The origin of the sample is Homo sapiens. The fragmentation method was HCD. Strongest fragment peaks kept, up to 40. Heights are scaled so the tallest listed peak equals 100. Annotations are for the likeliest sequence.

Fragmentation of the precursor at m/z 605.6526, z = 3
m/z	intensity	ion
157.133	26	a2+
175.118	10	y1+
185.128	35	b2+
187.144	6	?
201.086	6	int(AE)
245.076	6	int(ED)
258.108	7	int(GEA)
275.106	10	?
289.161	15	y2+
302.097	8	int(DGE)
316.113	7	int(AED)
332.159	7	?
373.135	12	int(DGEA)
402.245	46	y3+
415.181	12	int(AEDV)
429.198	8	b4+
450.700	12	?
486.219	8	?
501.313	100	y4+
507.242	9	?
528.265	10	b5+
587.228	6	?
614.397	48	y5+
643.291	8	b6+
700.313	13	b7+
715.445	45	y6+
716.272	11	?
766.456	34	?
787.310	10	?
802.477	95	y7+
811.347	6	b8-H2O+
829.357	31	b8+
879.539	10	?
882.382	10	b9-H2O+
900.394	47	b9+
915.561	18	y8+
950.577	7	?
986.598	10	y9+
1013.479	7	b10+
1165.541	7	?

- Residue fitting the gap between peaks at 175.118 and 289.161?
  Here the gap is 114.043, a match for asparagine (N) with its residue mass of 114.043.

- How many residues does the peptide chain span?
  17 residues.

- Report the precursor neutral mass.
  Result 1813.936 Da; calc: (m/z − 1.00728) × 3.

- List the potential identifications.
  IAEDVDGEALSTLVLNR [0.99]

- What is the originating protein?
  60 kDa heat shock protein, mitochondrial (HSPD1, P10809), residues 274 to 290.

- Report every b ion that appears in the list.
  b2, b4, b5, b6, b7, b8, b9 and b10.

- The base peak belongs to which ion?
  Ion: y4+. m/z: 501.313. Corresponds to the last 4 residues (VLNR), charge 1+.